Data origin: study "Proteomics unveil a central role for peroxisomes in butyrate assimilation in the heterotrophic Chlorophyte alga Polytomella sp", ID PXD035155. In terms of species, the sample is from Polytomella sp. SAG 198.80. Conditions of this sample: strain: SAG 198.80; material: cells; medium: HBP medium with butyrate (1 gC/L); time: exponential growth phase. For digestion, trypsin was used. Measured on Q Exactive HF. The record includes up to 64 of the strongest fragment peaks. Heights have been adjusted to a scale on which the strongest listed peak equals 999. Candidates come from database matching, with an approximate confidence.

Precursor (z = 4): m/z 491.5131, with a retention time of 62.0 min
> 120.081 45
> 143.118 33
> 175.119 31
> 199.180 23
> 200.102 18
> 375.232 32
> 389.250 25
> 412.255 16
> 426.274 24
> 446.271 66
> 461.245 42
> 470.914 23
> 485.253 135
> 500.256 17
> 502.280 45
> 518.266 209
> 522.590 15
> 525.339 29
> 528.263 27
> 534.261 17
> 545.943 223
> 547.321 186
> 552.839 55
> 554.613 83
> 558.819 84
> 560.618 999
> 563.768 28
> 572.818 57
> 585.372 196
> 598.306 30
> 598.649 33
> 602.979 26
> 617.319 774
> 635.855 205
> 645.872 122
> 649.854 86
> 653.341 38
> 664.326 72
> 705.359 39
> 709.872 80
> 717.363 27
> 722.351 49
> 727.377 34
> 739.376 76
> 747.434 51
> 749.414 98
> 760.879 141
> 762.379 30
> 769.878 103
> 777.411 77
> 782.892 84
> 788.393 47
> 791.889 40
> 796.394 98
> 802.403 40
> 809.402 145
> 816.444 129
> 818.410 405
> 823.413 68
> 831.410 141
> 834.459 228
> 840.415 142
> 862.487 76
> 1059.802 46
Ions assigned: y1 175.119; y4 461.245; y5 518.266; y7 722.351; y15^2 791.889; y16^2 840.415; b7 762.379; y5-18 500.256; y15-18^2 782.892; y16-18^2 831.410; a2 143.118; F immonium 120.081
Peptide call: LGLPELTLGVLPGFGGTQR plus a calcium ion in place of two protons (+37.947 Da), site not determined - 40%